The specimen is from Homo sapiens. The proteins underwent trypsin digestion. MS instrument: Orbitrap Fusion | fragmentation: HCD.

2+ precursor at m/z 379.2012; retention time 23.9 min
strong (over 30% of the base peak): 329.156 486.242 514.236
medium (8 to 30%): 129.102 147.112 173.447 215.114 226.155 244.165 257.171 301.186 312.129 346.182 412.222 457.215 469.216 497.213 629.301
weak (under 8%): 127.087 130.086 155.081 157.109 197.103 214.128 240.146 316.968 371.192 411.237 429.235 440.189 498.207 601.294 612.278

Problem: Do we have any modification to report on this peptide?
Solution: None to report.

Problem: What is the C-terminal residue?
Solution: Lysine, symbol K.

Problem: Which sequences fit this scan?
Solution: RGDQGPK (secure, 99%)

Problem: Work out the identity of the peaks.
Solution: 514.236 = b_5 | 329.156 = b_3 | 486.242 = a_5 | 457.215 = b_4 | 244.165 = y_2 | 497.213 = b_5-NH3 | 129.102 = y_1-H2O | 412.222 = y_4-NH3 | 312.129 = b_3-NH3 | 226.155 = y_2-H2O | 147.112 = y_1 | 301.186 = y_3 | 440.189 = b_4-NH3 | 130.086 = y_1-NH3 | 411.237 = y_4-H2O | 127.087 = int(GP-CO) | 601.294 = y_6 | 197.103 = b_2-NH3 | 214.128 = b_2 | 155.081 = int(GP)